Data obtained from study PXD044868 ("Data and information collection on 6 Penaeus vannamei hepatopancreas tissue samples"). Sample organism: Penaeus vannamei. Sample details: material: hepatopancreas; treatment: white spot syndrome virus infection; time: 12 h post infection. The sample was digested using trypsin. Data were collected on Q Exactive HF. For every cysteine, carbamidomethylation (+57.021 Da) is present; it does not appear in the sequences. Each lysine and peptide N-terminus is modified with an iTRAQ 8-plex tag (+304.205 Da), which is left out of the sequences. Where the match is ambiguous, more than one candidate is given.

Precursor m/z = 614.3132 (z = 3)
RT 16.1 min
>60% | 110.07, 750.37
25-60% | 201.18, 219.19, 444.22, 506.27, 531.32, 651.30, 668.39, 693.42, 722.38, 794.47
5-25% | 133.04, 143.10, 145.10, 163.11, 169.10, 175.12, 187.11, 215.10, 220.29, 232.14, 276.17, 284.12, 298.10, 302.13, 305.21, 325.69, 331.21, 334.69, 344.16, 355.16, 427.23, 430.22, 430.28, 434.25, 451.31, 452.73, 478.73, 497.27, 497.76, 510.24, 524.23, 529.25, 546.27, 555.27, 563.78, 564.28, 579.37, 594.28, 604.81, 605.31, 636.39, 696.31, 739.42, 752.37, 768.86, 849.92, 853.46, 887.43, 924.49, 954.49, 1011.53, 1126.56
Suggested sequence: ECGVHCTGGQK [very strong]
Intensity explained: 42% | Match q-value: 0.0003 | Order not fixed by the main ion series: none
Peak assignments:
110.07: imm. H
750.37: b4
651.30: b3
444.22: b5^2
722.38: a4
693.42: y4
794.47: y5
451.31: y1
524.23: b6^2
434.25: b1
954.49: y6
546.27: y7^2
887.43: b5
305.21: cleaved tag
636.39: y3
133.04: imm. C(cam)
594.28: b2
344.16: int TGGQ
579.37: y2